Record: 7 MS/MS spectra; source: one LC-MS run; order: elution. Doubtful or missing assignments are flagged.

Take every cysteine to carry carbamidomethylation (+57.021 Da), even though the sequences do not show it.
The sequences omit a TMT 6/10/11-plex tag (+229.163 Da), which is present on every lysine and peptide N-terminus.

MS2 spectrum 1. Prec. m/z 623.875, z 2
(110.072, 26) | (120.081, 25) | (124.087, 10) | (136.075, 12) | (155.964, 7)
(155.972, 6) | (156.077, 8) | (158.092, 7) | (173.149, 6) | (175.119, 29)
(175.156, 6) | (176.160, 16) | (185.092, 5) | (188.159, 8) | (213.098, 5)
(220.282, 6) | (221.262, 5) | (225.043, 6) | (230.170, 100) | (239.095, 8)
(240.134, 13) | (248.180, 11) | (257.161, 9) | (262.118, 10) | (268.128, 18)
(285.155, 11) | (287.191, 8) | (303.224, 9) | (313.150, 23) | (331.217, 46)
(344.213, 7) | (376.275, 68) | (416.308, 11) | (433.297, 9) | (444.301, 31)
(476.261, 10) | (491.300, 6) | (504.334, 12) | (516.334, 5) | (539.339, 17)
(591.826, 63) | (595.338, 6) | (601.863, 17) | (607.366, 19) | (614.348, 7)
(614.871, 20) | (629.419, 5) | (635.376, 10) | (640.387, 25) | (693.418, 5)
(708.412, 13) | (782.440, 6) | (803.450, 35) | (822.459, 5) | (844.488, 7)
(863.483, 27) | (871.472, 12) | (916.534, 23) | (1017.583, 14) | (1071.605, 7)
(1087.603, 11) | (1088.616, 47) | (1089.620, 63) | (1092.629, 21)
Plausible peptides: no reliable match

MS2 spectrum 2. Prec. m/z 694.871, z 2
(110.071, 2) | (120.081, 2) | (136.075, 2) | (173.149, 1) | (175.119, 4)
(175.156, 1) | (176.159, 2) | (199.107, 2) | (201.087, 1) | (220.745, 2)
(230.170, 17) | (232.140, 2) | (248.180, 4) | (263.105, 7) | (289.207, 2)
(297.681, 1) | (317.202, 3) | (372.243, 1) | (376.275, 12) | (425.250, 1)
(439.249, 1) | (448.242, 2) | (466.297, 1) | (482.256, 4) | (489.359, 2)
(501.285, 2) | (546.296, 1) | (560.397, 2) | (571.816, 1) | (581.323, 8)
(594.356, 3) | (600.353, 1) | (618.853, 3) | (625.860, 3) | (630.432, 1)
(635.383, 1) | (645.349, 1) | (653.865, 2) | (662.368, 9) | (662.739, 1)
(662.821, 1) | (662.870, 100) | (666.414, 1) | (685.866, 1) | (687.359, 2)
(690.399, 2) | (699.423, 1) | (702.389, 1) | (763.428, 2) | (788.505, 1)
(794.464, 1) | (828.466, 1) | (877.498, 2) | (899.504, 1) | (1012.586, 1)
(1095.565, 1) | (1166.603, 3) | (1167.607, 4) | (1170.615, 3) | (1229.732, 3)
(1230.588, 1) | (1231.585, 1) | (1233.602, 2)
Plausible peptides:
* SMM[+15.9949]SW[+31.9898]LK, probability 40%
Interpreted peaks:
376.275: y1
489.359: y2
794.464: y4
317.202: b1
448.242: b2
690.399: y3-NH3
877.498: y5-CH4SO
289.207: a1
662.870: p-CH4SO²⁺
685.866: p-H2O²⁺
230.170: tag ion

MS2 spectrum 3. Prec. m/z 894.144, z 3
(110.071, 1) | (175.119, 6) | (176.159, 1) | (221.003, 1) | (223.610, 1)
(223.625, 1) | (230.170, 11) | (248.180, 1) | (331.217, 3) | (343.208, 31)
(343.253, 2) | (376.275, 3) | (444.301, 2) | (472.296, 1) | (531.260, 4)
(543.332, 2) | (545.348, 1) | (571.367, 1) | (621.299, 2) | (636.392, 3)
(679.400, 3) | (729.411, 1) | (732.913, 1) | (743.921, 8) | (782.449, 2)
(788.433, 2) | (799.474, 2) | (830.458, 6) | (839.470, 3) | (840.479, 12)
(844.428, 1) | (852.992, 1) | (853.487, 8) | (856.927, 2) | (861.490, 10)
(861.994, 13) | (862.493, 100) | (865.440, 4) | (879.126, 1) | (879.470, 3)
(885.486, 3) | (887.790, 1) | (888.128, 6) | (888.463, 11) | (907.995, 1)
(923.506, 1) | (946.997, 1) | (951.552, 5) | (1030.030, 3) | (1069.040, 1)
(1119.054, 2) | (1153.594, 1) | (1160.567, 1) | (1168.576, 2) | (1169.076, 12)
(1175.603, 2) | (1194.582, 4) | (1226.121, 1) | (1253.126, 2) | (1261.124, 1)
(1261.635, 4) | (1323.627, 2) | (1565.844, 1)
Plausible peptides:
* TLTNEYQDELHRPAFPYK, probability 99%
Chemical formula: C117[13C]8H188N28[15N]2O35
Interpreted peaks:
376.275: y1
636.392: y3
951.552: y6
679.400: y9²⁺
743.921: y10²⁺
946.997: y13²⁺
1119.054: y16²⁺
1175.603: y17²⁺
331.217: b1
444.301: b2
545.348: b3
788.433: b5
1194.582: b8
1323.627: b9
865.440: b12²⁺
856.927: b12-NH3²⁺
888.463: p-NH3³⁺
110.071: imm H
230.170: tag ion

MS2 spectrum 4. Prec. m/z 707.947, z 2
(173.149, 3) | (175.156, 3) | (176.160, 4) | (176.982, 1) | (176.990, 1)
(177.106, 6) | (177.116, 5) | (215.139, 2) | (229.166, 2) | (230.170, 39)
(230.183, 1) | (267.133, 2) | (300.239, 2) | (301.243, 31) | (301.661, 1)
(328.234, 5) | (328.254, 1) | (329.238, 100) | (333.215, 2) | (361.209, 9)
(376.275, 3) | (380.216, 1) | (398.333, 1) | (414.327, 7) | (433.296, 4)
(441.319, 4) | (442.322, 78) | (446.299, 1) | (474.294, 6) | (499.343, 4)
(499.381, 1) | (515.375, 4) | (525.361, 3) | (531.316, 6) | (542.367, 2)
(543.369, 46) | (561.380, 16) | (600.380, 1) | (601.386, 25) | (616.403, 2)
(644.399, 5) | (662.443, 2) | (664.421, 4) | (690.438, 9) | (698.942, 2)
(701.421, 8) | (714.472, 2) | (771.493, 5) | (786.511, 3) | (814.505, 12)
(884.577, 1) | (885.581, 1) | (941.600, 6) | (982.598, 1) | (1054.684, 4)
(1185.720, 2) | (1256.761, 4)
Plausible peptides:
* MLGLGLPAGK, probability 99%
Chemical formula: C59[13C]8H117N13[15N]2O15S
Interpreted peaks:
376.275: y1
433.296: y2
601.386: y4
714.472: y5
771.493: y6
884.577: y7
941.600: y8
1054.684: y9
361.209: b1
474.294: b2
531.316: b3
644.399: b4
701.421: b5
814.505: b6
982.598: b8
333.215: a1
446.299: a2
616.403: a4
786.511: a6
698.942: p-H2O²⁺
230.170: tag ion
885.581: y7 isotope

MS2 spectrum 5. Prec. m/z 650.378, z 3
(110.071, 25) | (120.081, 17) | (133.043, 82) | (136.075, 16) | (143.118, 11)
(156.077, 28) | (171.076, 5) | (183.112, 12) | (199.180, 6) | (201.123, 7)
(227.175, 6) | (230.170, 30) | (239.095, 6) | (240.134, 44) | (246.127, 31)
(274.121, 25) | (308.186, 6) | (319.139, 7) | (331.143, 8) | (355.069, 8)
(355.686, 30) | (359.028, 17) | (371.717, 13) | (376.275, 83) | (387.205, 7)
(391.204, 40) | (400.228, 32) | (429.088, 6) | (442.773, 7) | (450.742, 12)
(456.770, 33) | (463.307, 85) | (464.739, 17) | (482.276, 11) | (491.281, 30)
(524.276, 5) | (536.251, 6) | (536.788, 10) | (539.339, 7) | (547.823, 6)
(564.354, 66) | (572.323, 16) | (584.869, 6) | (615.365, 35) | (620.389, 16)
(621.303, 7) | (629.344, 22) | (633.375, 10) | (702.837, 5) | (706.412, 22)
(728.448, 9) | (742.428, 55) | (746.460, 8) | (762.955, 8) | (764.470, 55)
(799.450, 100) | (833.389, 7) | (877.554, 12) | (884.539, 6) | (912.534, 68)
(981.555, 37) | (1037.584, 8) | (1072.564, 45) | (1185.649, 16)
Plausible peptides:
* VQN[+0.9840]GLGICILSTSK, probability 95%
Chemical formula: C79[13C]8H151N19[15N]2O26S
Interpreted peaks:
376.275: y1
463.307: y2
564.354: y3
764.470: y5
877.554: y6
1037.584: y7
572.323: b3
629.344: b4
742.428: b5
799.450: b6
912.534: b7
1072.564: b8
1185.649: b9
633.375: y4-H2O
746.460: y5-H2O
884.539: a7
183.112: internal LS-H2O
199.180: internal IL-CO
201.123: internal LS
227.175: internal IL
246.127: internal IC-CO
274.121: internal IC
331.143: internal GIC
387.205: internal ICI
133.043: imm C(cam)
230.170: tag ion

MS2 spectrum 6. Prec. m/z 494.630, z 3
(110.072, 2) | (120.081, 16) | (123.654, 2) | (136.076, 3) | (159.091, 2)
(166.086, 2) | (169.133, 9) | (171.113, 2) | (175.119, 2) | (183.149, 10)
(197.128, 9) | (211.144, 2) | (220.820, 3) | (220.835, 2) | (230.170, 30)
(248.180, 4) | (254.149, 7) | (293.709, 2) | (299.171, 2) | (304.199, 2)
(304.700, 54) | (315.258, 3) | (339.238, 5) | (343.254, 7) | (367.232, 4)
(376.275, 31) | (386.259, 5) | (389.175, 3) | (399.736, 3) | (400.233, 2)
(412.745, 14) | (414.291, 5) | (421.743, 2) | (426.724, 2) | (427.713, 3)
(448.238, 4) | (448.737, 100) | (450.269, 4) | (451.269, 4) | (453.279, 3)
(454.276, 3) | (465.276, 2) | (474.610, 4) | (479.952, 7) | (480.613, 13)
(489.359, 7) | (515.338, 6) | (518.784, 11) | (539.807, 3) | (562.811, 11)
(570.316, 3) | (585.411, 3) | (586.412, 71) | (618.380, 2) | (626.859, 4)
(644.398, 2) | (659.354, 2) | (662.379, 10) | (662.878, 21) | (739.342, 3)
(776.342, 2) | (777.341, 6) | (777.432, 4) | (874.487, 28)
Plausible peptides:
* LATFPDPLK plus a sodium ion in place of a proton (+21.982 Da), site not determined, probability 90%
Interpreted peaks:
376.275: y1
489.359: y2
586.412: y3
293.709: y3²⁺
570.316: y8²⁺
343.254: b1
414.291: b2
515.338: b3
644.398: b4-H2O
315.258: a1
120.081: imm F
230.170: tag ion

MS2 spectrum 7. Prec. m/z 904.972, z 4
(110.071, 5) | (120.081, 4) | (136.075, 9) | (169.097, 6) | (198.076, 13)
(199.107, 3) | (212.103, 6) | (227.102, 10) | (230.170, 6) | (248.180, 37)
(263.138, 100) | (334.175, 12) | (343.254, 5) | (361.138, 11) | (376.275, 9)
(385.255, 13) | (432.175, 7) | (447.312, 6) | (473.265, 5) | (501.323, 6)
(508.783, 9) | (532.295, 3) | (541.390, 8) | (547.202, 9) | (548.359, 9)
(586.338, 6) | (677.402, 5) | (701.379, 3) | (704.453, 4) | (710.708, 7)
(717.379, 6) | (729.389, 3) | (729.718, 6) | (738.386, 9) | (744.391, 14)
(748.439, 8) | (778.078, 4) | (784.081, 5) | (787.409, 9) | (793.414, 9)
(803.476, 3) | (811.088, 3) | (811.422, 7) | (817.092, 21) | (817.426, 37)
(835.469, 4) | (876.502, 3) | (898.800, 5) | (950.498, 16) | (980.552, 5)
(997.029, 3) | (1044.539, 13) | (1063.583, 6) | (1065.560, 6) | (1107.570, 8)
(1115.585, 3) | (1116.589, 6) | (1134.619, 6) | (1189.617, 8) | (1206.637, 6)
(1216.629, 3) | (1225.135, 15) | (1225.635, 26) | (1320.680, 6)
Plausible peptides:
* VLVYGDCAVNPNPDADQLAQIALN[+0.9840]SAETAK, probability 98%
Chemical formula: C151[13C]8H256N38[15N]2O53S
Interpreted peaks:
376.275: y1
447.312: y2
548.359: y3
677.402: y4
748.439: y5
835.469: y6
950.498: y7
1063.583: y8
532.295: y8²⁺
1134.619: y9
541.390: b3
704.453: b4
876.502: b6
1107.570: b8
1206.637: b9
1320.680: b10
136.075: imm Y
230.170: tag ion

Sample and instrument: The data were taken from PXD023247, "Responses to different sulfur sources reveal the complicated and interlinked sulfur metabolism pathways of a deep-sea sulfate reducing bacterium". Sample organism: Oceanidesulfovibrio marinus. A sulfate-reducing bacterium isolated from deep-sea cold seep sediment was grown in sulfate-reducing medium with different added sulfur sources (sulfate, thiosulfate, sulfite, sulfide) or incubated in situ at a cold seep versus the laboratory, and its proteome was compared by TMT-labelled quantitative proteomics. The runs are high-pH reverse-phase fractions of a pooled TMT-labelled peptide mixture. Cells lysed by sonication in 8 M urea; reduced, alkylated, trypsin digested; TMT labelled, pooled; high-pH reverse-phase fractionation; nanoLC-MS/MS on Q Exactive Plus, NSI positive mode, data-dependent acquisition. Experimental condition: run type: fraction series; strain: CS1; material: cells. For digestion, trypsin was used. Fragmentation was carried out by HCD, with Q Exactive Plus as the instrument.